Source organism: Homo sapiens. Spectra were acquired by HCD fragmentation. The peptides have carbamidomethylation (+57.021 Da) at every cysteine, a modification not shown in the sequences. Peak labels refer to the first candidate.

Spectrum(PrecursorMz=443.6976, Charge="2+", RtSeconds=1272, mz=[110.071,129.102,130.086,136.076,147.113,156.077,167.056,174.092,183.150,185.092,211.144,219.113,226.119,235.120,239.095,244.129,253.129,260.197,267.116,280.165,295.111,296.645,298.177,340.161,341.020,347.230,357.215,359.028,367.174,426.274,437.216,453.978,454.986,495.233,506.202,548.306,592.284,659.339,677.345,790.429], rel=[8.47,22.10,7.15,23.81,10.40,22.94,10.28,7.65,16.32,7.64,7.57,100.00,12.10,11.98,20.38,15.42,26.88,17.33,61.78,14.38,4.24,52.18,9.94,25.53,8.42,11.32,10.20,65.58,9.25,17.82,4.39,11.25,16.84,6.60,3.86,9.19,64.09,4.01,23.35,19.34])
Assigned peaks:
y1 +H: 156.077
y2 +P: 253.129
y3 +N: 367.174
y4 +Q: 495.233
y5 +P: 592.284
y5(2+): 296.645
b2 +YM: 295.111
y2-H2O: 235.120
a2: 267.116
int. PQN: 340.161
int. PQNP: 437.216
imm H: 110.071
imm Y: 136.076
Leading candidate: YMPQNPH
Confidence: near certain, 99%
Could also be: n/a
Formula: C39H55N11O11S | Monoisotopic mass: 885.3803 Da | Intensity explained: 40% | Protein: Histone-binding protein RBBP7 (RBBP7, Q16576) | Protein positions: 131-137 | Organism: Homo sapiens | Precursor neutral mass: 885.381 Da | Order not shown by the fragments: Y1-M2